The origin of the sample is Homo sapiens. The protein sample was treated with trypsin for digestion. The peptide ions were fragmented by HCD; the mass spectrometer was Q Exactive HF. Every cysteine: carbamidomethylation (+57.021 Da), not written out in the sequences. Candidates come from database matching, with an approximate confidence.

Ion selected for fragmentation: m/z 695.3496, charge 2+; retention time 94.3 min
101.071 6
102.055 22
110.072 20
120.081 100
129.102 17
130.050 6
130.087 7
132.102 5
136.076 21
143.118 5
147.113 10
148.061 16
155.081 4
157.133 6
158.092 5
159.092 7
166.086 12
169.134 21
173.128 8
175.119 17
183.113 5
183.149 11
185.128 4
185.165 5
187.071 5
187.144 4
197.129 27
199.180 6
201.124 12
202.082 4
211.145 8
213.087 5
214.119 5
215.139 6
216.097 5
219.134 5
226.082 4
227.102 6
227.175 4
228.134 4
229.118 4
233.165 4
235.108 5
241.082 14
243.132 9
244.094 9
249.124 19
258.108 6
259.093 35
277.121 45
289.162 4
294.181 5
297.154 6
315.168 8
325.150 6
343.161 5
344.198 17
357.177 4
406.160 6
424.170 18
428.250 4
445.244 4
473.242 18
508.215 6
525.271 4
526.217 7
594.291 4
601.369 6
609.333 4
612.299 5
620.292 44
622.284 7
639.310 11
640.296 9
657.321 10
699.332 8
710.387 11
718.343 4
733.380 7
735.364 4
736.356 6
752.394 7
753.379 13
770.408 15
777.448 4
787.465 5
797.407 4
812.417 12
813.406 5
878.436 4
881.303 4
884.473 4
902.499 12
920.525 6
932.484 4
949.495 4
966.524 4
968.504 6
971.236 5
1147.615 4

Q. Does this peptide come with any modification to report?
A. The answer is no.

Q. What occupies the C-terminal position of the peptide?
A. Glutamate, i.e. E.

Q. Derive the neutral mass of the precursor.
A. It is 1388.685 Da, since (m/z − 1.00728) × 2 gives that value.

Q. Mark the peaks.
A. y1+ +E = 148.061, y3+ +FE = 424.170, y5+ +PV = 620.292, y6+ +L = 733.380, b2+ +EN = 244.094, b3+ +V = 343.161, b6+ +NSL = 657.321, b7+ +L = 770.408, b9+ +PV = 966.524, y1-H2O+ = 130.050, y2-H2O+ = 259.093, y3-H2O+ = 406.160, b2-H2O+ = 226.082, b3-H2O+ = 325.150, b5-H2O+ = 526.217, b6-H2O+ = 639.310, b6-NH3+ = 640.296, b7-H2O+ = 752.394, b7-NH3+ = 753.379, b9-NH3+ = 949.495, a1+ = 102.055, a2+ = 216.097, a3+ = 315.168, PVF internal = 344.198, NSLL internal = 428.250, PVFE internal = 473.242, imm. F = 120.081

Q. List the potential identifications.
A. ENVNSLLPVFEE (99%)

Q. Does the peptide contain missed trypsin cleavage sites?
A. No, none.